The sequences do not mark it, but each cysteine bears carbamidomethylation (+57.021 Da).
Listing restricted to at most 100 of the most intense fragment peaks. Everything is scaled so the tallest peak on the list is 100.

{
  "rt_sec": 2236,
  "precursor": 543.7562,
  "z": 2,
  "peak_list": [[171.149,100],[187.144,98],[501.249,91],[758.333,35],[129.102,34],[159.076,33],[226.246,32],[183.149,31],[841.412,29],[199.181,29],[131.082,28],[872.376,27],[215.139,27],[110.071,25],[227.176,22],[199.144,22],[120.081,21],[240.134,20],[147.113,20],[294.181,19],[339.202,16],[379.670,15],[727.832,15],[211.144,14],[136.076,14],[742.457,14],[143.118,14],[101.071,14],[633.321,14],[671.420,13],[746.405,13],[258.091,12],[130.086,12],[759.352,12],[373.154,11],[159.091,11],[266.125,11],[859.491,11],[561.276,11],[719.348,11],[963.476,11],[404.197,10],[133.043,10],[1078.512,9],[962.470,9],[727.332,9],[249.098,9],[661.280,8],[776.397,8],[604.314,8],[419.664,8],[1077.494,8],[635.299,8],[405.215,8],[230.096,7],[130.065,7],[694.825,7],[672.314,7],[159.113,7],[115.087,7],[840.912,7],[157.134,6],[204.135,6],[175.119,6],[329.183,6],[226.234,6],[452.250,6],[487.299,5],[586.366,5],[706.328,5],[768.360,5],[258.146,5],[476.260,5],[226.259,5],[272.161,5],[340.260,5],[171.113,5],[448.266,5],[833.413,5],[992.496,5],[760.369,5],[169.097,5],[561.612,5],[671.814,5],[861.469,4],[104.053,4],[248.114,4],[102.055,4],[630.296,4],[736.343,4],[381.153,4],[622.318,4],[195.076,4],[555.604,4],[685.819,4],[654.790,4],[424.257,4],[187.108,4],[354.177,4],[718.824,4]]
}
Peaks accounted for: 129.102 y(1)-H2O, 130.086 y(1)-NH3, 133.043 immonium C(cam), 147.113 y(1), 187.144 a(2), 215.139 b(2), 329.183 b(3), 379.670 y(6)++, 404.197 y(3), 501.249 y(4), 661.280 y(5), 758.333 y(6), 872.376 y(7)
Sequence: TINPCPPCK
Match confidence: 0.99
Chemical formula: C45H75N13O14S2
Monoisotopic mass: 1085.4998 Da
Mass error: -1.8 ppm
Bonds covered: 6 of 8
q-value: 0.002
Observed mass: 1085.498 Da
Order not shown by the fragments: T1-I2, P7-C8

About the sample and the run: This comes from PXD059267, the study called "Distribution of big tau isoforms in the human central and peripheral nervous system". The biological material was derived from Homo sapiens. Experimental condition: material: spinal cord. Protease: trypsin. Mass spectrometer Orbitrap Exploris 480, fragmentation HCD.